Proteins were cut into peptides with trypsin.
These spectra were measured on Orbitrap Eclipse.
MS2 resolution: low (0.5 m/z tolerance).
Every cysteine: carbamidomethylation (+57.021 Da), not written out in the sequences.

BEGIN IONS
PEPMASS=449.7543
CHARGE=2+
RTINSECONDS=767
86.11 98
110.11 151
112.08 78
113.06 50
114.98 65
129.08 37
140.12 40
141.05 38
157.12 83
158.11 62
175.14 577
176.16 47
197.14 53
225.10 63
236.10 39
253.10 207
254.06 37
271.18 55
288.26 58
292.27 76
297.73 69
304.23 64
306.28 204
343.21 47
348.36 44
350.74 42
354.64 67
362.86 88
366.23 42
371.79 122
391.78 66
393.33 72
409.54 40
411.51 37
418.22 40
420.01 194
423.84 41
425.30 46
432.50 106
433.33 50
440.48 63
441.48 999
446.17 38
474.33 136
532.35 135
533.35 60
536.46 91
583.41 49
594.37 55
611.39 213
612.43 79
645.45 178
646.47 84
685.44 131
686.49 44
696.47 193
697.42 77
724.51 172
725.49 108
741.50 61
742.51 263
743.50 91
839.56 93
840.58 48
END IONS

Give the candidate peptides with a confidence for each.
* RGPYHLR | very likely

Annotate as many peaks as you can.
175.14 is y1, 288.26 is y2, 425.30 is y3, 685.44 is y5, 343.21 is y5^2, 742.51 is y6, 371.79 is y6^2, 474.33 is b4, 611.39 is b5, 306.28 is b5^2, 724.51 is b6, 157.12 is y1-18, 271.18 is y2-17, 197.14 is b2-17, 594.37 is b5-17, 583.41 is a5, 696.47 is a6, 86.11 is imm. L/I, 110.11 is imm. H, 612.43 is b5 13C, 686.49 is y5 13C, 743.50 is y6 13C

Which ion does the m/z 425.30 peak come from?
mz=425.30; ion=y3; description=the last 3 residues (HLR), charge 1+

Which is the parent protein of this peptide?
Ribosomal protein RPL13A (RPL13A, A0A125YU06), residues 151 to 157.